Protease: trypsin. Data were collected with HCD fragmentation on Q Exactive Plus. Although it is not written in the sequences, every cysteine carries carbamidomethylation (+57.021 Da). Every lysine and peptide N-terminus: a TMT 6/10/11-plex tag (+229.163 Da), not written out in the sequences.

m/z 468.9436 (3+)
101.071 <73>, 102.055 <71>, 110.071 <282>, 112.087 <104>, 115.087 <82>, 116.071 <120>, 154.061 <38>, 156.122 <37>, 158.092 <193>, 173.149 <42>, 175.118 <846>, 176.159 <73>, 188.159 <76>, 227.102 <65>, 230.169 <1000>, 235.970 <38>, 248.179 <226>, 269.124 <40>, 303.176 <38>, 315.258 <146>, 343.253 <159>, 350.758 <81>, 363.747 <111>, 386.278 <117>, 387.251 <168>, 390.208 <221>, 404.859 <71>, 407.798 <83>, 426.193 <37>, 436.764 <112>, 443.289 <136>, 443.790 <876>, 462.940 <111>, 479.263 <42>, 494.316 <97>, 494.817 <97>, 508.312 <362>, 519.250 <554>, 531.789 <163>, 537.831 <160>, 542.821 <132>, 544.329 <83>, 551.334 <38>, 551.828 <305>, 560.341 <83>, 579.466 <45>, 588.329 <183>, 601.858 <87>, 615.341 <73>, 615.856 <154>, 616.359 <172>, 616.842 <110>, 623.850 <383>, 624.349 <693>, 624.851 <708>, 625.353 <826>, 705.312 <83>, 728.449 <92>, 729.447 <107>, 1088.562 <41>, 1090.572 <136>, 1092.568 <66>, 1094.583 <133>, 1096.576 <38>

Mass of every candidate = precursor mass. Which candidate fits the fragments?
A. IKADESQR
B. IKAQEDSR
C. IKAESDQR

Choice A (IKADESQR). Series b and y, matched ions: 13 for A, 7 for B and 10 for C.

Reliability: 99%
Peak identities: imm. Q at 101.071, imm. E at 102.055, imm. R-NH3 at 112.087, y1-NH3 at 158.092, y1 at 175.118, cleaved tag at 230.169, y2 at 303.176, a1 at 315.258, b1 at 343.253, b2²⁺ at 350.758, b3²⁺ at 386.278, y3 at 390.208, b4²⁺ at 443.790, precursor-H2O³⁺ at 462.940, b5²⁺ at 508.312, y4 at 519.250, y7²⁺ at 531.789, b6-H2O²⁺ at 542.821, internal KAD at 544.329, b6²⁺ at 551.828, b7²⁺ at 615.856, b7²⁺+i at 616.359, y6 at 705.312